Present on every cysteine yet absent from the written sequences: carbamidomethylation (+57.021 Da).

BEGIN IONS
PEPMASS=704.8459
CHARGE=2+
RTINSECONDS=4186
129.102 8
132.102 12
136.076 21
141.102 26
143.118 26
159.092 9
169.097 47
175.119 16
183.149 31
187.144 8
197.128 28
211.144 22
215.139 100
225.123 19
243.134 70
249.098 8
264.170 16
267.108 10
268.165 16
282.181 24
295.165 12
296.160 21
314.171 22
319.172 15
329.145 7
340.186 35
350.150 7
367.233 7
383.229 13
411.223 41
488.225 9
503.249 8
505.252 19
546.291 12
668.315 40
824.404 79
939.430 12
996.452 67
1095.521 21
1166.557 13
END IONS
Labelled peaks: {"y1": 175.119, "y3": 319.172, "y4": 505.252, "y5": 668.315, "y7": 824.404, "y8": 939.430, "y9": 996.452, "y10": 1095.521, "y11": 1166.557, "b2": 243.134, "b3": 314.171, "y4-NH3": 488.225, "b2-H2O": 225.123, "b3-H2O": 296.160, "a2": 215.139, "int VGDG": 329.145, "int YW": 350.150, "immonium Y": 136.076, "immonium W": 159.092}
Peptide: ELAVGDGVYWSGR
Match confidence: near certain
Modifications: none
Molecular formula: C63H93N17O20
Theoretical neutral mass: 1407.6783 Da
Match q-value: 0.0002
Protein match: Peroxiredoxin AHP1 (AHP1, P38013)
Protein's organism: Saccharomyces cerevisiae
Peptide ends: one end was not made by the enzyme
Order not shown by the fragments: E1-L2, G7-V8, S11-G12

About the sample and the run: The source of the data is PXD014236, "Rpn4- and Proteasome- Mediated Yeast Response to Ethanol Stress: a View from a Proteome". Sample: Saccharomyces cerevisiae. Cells lysed by sonication in ProteaseMAX, reduced, alkylated, trypsin digested, desalted on Oasis HLB. Nano LC C18 (120 min gradient) on Q Exactive HF, DDA top 15. Sample conditions: medium: YPD. Proteins were digested with trypsin. The instrument used was Q Exactive HF.